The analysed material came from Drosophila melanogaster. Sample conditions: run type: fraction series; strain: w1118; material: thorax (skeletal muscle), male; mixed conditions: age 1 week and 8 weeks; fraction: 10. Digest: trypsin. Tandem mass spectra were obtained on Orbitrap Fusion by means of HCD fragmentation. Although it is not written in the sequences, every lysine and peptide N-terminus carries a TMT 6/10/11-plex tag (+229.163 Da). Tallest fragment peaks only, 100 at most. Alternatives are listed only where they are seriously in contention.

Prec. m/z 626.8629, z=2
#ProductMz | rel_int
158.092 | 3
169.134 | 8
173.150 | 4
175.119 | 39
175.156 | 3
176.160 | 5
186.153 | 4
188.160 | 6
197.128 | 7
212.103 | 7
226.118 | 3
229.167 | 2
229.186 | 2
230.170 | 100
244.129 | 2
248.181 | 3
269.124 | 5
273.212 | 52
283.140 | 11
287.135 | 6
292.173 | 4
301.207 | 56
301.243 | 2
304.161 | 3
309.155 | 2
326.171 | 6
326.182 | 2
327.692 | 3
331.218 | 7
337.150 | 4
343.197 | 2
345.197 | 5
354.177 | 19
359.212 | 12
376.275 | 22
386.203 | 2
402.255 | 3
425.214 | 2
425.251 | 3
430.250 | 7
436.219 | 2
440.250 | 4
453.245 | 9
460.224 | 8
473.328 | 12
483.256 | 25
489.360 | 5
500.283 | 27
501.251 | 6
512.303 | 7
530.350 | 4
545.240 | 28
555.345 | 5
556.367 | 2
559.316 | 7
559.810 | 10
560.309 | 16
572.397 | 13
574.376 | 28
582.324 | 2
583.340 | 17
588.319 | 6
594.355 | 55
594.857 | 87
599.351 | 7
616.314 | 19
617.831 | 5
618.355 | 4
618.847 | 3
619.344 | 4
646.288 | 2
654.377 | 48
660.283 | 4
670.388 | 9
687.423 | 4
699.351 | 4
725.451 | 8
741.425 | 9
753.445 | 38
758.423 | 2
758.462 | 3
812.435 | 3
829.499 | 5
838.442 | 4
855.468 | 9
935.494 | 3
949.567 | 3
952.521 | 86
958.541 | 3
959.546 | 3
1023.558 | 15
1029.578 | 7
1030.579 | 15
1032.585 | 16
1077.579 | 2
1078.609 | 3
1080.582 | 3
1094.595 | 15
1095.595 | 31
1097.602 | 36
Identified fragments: 158.09 = y(1)-NH3 | 175.12 = y(1) | 230.17 = cleaved tag | 273.21 = a(1) | 283.14 = PNA internal | 287.14 = y(2)-NH3 | 301.21 = b(1) | 304.16 = y(2) | 326.17 = PVE internal | 354.18 = PNAA internal | 386.20 = y(3)-NH3 | 453.25 = PNAAV internal | 483.26 = y(4)-NH3 | 500.28 = y(4) | 512.30 = b(3) | 555.35 = a(4) | 582.32 = y(5)-NH3 | 583.34 = b(4) | 599.35 = y(5) | 618.36 = p-NH3++ | 654.38 = b(5) | 670.39 = y(6) | 725.45 = a(6) | 741.43 = y(7) | 753.45 = b(6) | 838.44 = y(8)-NH3 | 855.47 = y(8) | 935.49 = y(9)-NH3 | 949.57 = b(8) | 952.52 = y(9) | 1078.61 = b(9)
Suggested sequence: APNAAVPVER (almost certain)
Modified residues: only the fixed ones
Molecular formula: C52[13C]4H94N15[15N]O16
Precursor mass error: -2.1 ppm
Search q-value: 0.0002
Neutral mass: 1251.711 Da